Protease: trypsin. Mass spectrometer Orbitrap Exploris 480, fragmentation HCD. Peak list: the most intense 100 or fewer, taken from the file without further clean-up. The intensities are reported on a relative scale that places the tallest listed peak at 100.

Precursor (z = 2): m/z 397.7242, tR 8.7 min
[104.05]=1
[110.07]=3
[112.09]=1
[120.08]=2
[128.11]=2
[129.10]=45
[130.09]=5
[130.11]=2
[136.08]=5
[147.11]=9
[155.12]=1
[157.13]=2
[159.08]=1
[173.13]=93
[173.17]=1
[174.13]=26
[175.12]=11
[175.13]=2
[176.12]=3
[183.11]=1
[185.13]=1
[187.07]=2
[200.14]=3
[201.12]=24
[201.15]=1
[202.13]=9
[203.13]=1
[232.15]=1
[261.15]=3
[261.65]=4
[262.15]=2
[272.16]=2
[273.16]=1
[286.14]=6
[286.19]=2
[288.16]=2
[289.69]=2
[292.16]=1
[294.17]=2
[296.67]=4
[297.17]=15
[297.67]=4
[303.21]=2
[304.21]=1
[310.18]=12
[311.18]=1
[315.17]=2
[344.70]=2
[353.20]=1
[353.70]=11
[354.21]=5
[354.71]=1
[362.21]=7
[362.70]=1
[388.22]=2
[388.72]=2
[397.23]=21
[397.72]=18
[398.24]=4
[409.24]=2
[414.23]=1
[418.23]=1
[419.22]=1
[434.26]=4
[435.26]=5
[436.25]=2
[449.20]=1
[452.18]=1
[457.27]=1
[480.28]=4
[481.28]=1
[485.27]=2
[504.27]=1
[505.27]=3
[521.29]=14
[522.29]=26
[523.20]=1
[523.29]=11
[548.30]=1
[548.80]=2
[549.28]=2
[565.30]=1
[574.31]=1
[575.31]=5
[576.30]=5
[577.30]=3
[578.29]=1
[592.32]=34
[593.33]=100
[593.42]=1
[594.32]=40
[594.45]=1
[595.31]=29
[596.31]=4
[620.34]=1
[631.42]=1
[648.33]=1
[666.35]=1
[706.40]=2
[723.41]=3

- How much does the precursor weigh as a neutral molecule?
  793.434 Da, where the mass equals 2 times (m/z − 1.00728).

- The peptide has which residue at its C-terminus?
  K (lysine).

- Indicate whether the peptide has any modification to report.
  No, none.

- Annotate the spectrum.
  129.10 → y1-H2O
595.31 → y5
397.72 → parent^2
310.18 → y2
147.11 → y1
362.21 → y6^2
136.08 → Imm-Y
130.09 → y1-NH3
596.31 → y5 M+1
480.28 → y4
723.41 → y6
200.14 → b2
409.24 → y3
485.27 → b5
130.11 → y1-H2O M+1
315.17 → b3
292.16 → y2-H2O
183.11 → b2-NH3
311.18 → y2 M+1
620.34 → a6
578.29 → y5-NH3
353.20 → y6-H2O^2
648.33 → b6

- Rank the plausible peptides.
  AKDAVYK
Match confidence: high, 99%

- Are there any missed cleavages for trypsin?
  1, after K2.

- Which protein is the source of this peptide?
  Large ribosomal subunit protein bL20 (rplT, B2ULJ1), residues 35 to 41.

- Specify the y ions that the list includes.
  y1, y2, y3, y4, y5 and y6.

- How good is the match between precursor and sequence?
  The calculated value is m/z 397.7240, and the resulting error is +0.6 ppm.